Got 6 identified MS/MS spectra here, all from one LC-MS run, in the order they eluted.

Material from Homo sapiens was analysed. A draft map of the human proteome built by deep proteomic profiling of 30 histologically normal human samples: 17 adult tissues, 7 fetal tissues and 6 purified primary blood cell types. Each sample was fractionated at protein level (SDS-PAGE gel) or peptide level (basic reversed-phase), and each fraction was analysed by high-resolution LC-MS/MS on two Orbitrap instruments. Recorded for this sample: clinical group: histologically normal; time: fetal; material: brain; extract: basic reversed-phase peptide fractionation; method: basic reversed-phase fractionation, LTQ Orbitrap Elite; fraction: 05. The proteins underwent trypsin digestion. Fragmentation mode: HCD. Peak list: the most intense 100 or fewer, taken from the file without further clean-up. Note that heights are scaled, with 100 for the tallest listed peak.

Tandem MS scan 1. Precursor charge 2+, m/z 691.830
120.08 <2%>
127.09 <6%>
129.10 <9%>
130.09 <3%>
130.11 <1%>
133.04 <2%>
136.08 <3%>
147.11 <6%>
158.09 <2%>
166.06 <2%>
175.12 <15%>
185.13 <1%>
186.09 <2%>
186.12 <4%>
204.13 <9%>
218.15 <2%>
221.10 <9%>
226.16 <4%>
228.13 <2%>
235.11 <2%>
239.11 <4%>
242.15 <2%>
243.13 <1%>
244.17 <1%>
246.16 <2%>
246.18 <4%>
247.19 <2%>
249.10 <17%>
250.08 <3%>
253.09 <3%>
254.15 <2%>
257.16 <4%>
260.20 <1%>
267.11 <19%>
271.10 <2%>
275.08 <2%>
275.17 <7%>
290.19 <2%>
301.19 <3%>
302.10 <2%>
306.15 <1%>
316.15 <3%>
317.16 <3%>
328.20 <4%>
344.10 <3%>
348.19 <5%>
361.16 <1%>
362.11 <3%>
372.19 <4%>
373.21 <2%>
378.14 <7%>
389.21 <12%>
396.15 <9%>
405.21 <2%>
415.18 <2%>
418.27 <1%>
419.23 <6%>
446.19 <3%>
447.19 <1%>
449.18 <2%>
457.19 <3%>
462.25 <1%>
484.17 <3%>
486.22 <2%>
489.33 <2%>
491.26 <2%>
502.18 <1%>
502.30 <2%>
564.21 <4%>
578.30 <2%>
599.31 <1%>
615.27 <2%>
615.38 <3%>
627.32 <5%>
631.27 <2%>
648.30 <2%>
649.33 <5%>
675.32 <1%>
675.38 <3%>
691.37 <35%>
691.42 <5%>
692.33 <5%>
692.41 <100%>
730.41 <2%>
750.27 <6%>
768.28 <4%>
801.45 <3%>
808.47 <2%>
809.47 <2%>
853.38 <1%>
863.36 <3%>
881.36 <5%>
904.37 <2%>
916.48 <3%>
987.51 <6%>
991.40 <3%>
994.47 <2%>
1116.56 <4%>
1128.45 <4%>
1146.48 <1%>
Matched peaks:
y1	147.11
y2	204.13
y3	275.17
y4	389.21
y5	502.30
y6	615.38
y7	730.41
y8	801.45
y9	916.48
y10	987.51
y11	1116.56
b2	267.11
b3	396.15
b7	768.28
b8	881.36
y1-H2O	129.10
y1-NH3	130.09
y2-H2O	186.12
y3-H2O	257.16
y4-NH3	372.19
b2-H2O	249.10
b2-NH3	250.08
b3-H2O	378.14
b4-H2O	449.18
b5-H2O	564.21
b7-H2O	750.27
b8-H2O	863.36
a2	239.11
int(NA-CO)	158.09
int(NA)	186.09
int(IN)	228.13
int(DAD)	302.10
int(DADL)	415.18
y1-H2O+i	130.11
Putative IDs: {"Q[+0.9840]HEADADLINAGK": "99%"}
Monoisotopic mass: 1381.6474 Da
Intensity explained: 36%
Bond coverage: 11 of 12
Protein: Succinyl-CoA:3-ketoacid coenzyme A transferase 1, mitochondrial (OXCT1, P55809)
Residues whose order the peaks leave open: Q1-H2

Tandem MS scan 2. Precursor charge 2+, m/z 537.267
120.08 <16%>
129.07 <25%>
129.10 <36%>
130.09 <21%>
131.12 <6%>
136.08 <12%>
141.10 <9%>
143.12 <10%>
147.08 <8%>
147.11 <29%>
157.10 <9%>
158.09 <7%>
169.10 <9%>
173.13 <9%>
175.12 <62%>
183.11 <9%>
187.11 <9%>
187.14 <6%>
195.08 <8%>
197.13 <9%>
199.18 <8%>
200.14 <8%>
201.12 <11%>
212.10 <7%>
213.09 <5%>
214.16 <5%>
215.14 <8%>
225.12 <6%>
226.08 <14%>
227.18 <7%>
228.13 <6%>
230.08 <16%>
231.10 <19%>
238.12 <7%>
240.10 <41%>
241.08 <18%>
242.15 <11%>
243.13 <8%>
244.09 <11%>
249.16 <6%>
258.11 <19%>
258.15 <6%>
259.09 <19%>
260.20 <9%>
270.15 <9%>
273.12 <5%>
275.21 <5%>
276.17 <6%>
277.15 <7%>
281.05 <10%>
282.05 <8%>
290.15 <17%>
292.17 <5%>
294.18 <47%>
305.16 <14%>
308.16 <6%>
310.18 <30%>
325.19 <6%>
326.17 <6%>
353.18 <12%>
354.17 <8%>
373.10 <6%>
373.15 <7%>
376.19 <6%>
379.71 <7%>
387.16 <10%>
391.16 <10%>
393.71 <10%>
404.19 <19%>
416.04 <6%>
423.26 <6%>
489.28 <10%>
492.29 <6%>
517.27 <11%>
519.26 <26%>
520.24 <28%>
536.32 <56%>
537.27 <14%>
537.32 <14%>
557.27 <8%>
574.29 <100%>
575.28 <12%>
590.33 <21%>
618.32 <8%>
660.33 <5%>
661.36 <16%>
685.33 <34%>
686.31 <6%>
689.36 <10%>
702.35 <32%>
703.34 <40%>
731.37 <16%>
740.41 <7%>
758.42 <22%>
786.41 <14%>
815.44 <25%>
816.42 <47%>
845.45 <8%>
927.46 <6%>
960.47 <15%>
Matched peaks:
y1	175.12
y2	290.15
y3	404.19
y4	517.27
y5	574.29
y6	703.34
y7	816.42
b2	258.11
y1-NH3	158.09
y2-NH3	273.12
y3-NH3	387.16
y5-NH3	557.27
y6-H2O	685.33
y6-NH3	686.31
y8-NH3	927.46
b2-H2O	240.10
b2-NH3	241.08
b3-H2O	353.18
b3-NH3	354.17
Putative IDs: {"EQLQ[+0.9840]GLNDR": "99%"}
Monoisotopic mass: 1072.5149 Da
Intensity explained: 32%
Bond coverage: 7 of 8
Residues whose order the peaks leave open: E1-Q2

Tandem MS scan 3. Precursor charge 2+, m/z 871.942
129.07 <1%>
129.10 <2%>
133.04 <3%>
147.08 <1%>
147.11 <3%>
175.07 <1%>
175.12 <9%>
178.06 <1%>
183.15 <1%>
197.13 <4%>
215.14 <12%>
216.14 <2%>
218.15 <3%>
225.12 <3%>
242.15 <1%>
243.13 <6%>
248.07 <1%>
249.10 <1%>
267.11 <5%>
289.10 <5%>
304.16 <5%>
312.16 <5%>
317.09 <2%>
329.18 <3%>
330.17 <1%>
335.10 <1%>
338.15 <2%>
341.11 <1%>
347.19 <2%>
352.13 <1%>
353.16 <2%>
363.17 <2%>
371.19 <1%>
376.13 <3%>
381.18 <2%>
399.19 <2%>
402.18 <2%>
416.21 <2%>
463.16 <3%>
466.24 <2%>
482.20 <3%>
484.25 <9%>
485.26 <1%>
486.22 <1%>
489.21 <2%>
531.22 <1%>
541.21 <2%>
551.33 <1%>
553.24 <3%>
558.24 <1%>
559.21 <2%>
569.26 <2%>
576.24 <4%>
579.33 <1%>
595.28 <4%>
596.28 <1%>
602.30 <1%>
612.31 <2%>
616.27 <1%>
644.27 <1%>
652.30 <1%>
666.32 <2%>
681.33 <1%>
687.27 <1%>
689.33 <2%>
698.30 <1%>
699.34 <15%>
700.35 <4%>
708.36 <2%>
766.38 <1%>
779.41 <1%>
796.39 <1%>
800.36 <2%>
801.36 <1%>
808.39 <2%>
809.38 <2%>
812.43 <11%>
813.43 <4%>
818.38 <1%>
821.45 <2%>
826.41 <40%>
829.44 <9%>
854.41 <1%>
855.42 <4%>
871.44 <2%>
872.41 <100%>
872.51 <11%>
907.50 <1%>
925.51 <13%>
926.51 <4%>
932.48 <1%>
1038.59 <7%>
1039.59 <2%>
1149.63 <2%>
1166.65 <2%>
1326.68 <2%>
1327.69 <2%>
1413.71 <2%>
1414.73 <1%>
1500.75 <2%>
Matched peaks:
y1	147.11
y2	218.15
y3	347.19
y4	484.25
y5	612.31
y6	699.34
y7	812.43
y8	925.51
y9	1038.59
y10	1166.65
y11	1326.68
y12	1413.71
y13	1500.75
b2	243.13
b3	330.17
b7	818.38
y1-H2O	129.10
y3-H2O	329.18
y4-H2O	466.24
y5-NH3	595.28
y6-H2O	681.33
y8-H2O	907.50
y10-NH3	1149.63
b2-H2O	225.12
b3-H2O	312.16
b4-H2O	399.19
b5-H2O	559.21
b6-H2O	687.27
b7-H2O	800.36
a2	215.14
int(SS-CO)	147.08
int(SS)	175.07
int(QL)	242.15
int(SC[+57.0215])	248.07
int(HE-H2O)	249.10
int(HE)	267.11
int(C[+57.0215]Q)	289.10
int(SSC[+57.0215]-H2O)	317.09
int(SSC[+57.0215])	335.10
int(HEA)	338.15
int(SQH)	353.16
int(SC[+57.0215]Q)	376.13
int(C[+57.0215]QL)	402.18
int(SSC[+57.0215]Q)	463.16
int(SQHE)	482.20
int(SC[+57.0215]QL)	489.21
C(cam) immonium	133.04
a2+i	216.14
y4+i	485.26
y5-NH3+i	596.28
y6+i	700.35
b7-H2O+i	801.36
y7+i	813.43
y8+i	926.51
y9+i	1039.59
y11+i	1327.69
Putative IDs: {"ELSSC[+57.0215]QLLISQHEAK": "99%"}
Monoisotopic mass: 1741.8669 Da
Intensity explained: 43%
Bond coverage: 13 of 14
Protein: Kinesin heavy chain isoform 5A (KIF5A, Q12840)
Residues whose order the peaks leave open: E1-L2

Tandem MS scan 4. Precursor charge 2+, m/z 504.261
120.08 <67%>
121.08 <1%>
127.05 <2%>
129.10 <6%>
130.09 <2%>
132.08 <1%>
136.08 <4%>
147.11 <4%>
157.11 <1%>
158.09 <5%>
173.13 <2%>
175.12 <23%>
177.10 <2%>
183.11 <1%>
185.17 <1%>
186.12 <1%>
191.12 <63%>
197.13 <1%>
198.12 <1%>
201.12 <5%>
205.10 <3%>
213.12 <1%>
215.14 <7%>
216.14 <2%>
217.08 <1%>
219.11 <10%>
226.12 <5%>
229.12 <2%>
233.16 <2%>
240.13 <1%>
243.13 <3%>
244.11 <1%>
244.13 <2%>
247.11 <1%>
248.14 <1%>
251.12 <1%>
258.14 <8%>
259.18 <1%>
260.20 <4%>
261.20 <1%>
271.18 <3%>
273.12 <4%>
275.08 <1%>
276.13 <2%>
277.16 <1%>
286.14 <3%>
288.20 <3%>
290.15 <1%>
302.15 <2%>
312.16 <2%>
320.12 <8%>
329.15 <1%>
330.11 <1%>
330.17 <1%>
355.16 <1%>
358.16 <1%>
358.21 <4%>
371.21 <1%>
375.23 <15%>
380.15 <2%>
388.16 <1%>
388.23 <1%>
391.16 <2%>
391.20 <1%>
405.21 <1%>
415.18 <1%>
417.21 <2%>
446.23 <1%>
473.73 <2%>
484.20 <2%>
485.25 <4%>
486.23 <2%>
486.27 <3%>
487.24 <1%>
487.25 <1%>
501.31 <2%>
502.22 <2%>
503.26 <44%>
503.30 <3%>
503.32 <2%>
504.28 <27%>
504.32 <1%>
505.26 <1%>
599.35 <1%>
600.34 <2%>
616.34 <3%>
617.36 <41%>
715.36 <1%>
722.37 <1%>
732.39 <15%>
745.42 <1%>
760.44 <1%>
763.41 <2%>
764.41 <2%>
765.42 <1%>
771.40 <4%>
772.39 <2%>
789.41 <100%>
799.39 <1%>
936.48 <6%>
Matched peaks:
y1	175.12
y2	288.20
y3	375.23
y5	617.36
y6	732.39
y7	789.41
y8	936.48
b2	219.11
b3	276.13
b4	391.16
y1-H2O	157.11
y1-NH3	158.09
y2-NH3	271.18
y3-NH3	358.21
y4-H2O	486.27
y4-NH3	487.25
y4-NH3²⁺	244.13
y5-H2O	599.35
y5-NH3	600.34
y6-NH3	715.36
y7-H2O	771.40
y7-NH3	772.39
a2	191.12
a3	248.14
int(SL-CO)	173.13
int(FG-CO)	177.10
int(SL-H2O)	183.11
int(SL)	201.12
int(FG)	205.10
int(LE-CO)	215.14
int(ES)	217.08
int(DL)	229.12
int(LE)	243.13
int(GDL)	286.14
int(LES-H2O)	312.16
int(FGD)	320.12
int(LES)	330.17
int(DLE)	358.16
int(GDLE)	415.18
F immonium	120.08
F immonium+i	121.08
int(LE-CO)+i	216.14
Putative IDs: {"AFGDLESLR": "99%"}
Monoisotopic mass: 1006.5084 Da
Intensity explained: 71%
Bond coverage: 7 of 8
Protein: Leucine-rich repeat and fibronectin type-III domain-containing protein 4 (LRFN4, Q6PJG9)
Residues whose order the peaks leave open: L5-E6

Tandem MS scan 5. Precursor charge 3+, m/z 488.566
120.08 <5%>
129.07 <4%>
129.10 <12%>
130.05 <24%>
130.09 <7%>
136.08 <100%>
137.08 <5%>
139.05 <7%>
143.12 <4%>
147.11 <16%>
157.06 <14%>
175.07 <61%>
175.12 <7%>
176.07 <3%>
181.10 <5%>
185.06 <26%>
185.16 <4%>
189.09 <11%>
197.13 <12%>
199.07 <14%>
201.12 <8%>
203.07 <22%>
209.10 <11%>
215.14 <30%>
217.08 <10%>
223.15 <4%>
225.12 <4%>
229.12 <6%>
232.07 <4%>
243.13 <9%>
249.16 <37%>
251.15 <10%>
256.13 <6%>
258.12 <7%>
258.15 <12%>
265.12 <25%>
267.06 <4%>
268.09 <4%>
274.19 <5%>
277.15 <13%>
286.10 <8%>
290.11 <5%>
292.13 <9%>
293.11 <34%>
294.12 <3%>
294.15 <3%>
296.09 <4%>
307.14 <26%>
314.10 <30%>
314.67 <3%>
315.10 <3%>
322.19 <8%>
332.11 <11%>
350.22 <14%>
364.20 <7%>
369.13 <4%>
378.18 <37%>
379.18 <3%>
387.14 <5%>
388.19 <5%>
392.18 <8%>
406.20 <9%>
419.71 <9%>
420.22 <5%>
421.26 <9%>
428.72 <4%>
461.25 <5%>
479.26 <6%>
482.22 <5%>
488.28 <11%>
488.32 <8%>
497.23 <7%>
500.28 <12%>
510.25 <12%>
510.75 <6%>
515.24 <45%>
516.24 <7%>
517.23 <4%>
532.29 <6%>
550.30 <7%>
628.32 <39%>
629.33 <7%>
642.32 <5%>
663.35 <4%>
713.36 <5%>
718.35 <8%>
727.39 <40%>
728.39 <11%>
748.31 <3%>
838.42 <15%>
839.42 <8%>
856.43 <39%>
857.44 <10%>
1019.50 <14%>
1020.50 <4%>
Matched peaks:
y1	147.11
y2	307.14
y3	378.18
y4	515.24
y4²⁺	258.12
y5	628.32
y5²⁺	314.67
y6	727.39
y6²⁺	364.20
y7	856.43
y7²⁺	428.72
y8	1019.50
y8²⁺	510.25
b2	203.07
b3	332.11
y1-H2O	129.10
y1-NH3	130.09
y2-NH3	290.11
y4-H2O	497.23
y7-NH3	839.42
b2-H2O	185.06
b3-H2O	314.10
a2	175.07
int(SE-CO)	189.09
int(SE-H2O)	199.07
int(Q[+0.9840]V-CO)	201.12
int(HA)	209.10
int(EL-CO)	215.14
int(SE)	217.08
int(LH-CO)	223.15
int(EL-H2O)	225.12
int(Q[+0.9840]V)	229.12
int(AC[+57.0215])	232.07
int(EL)	243.13
int(LY-CO)	249.16
int(LH)	251.15
int(YQ[+0.9840]-CO)	265.12
int(LY)	277.15
int(YQ[+0.9840])	293.11
int(LHA)	322.19
int(VLH)	350.22
int(HAC[+57.0215])	369.13
int(ELY-H2O)	388.19
int(YQ[+0.9840]V)	392.18
int(ELY)	406.20
int(VLHA)	421.26
int(Q[+0.9840]VLH)	479.26
int(LHAC[+57.0215])	482.22
Y immonium	136.08
Y immonium+i	137.08
a2+i	176.07
int(YQ[+0.9840])+i	294.12
b3-H2O+i	315.10
y3+i	379.18
y8²⁺+i	510.75
y4+i	516.24
y5+i	629.33
y6+i	728.39
y7+i	857.44
y8+i	1020.50
Putative IDs: {"DSELYQ[+0.9840]VLHAC[+57.0215]K": "99%"}
Monoisotopic mass: 1462.6762 Da
Intensity explained: 79%
Bond coverage: 10 of 11
Protein: Dihydropyrimidinase-related protein 5 (DPYSL5, Q9BPU6)
Residues whose order the peaks leave open: D1-S2

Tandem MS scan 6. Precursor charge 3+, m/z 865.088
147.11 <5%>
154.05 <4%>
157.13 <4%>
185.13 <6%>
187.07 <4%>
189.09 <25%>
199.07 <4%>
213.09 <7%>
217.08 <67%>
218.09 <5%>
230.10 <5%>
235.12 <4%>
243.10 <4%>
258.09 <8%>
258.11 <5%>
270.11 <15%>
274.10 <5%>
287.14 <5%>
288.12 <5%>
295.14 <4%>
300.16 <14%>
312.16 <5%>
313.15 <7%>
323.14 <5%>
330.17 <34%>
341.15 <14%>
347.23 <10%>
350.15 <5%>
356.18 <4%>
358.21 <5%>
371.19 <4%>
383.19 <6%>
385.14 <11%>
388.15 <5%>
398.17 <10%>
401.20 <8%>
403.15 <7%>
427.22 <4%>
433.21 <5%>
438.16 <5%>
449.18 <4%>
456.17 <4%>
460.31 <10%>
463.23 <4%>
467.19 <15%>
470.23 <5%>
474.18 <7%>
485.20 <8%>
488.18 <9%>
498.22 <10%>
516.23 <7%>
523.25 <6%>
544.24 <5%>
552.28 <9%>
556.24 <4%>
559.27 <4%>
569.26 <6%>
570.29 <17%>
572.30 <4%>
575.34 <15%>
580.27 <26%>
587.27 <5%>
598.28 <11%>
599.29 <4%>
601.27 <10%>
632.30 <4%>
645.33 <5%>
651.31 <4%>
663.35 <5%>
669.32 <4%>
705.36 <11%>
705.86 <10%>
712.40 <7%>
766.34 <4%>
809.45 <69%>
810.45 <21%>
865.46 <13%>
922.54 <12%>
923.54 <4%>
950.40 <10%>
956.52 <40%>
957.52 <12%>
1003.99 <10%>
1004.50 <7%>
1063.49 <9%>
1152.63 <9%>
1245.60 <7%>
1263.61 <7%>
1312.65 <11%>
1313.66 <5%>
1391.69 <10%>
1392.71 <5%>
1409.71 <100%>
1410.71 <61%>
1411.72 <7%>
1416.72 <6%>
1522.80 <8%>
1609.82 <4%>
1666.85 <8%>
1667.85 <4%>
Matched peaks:
y1	147.11
y3	347.23
y4	460.31
y5	575.34
y6	712.40
y7	809.45
y8	922.54
y10	1152.63
y11	1312.65
y12	1409.71
y12²⁺	705.36
y13	1522.80
y14	1609.82
y15	1666.85
y19²⁺	1003.99
b2	217.08
b3	330.17
b4	401.20
b5	516.23
b6	587.27
y12-H2O	1391.69
b2-H2O	199.07
b3-H2O	312.16
b4-H2O	383.19
b5-H2O	498.22
b6-H2O	569.26
a2	189.09
a6	559.27
int(IA-CO)	157.13
int(IA)	185.13
int(AN[+0.9840])	187.07
int(PD)	213.09
int(PC[+57.0215]-CO)	230.10
int(PH)	235.12
int(PC[+57.0215])	258.09
int(AN[+0.9840]A)	258.11
int(PDG)	270.11
int(IAN[+0.9840])	300.16
int(APDG)	341.15
int(PHD)	350.15
int(IAN[+0.9840]A)	371.19
int(PDGAG)	398.17
int(LPHD)	463.23
int(PDGAGS)	485.20
int(PC[+57.0215]TE)	488.18
int(PC[+57.0215]TEL)	601.27
int(PHDLSL)	663.35
b2+i	218.09
y12²⁺+i	705.86
y7+i	810.45
y8+i	923.54
y11+i	1313.66
y12+i	1410.71
y12+2i	1411.72
y15+i	1667.85
Putative IDs: {"SEIAN[+0.9840]APDGAGSLPC[+57.0215]TELPHDLSLK": "99%"}
Monoisotopic mass: 2592.2377 Da
Intensity explained: 68%
Bond coverage: 18 of 24
Protein: Reticulon-4 (RTN4, Q9NQC3)
Residues whose order the peaks leave open: S1-E2, P7-A10, T16-E17, S23-L24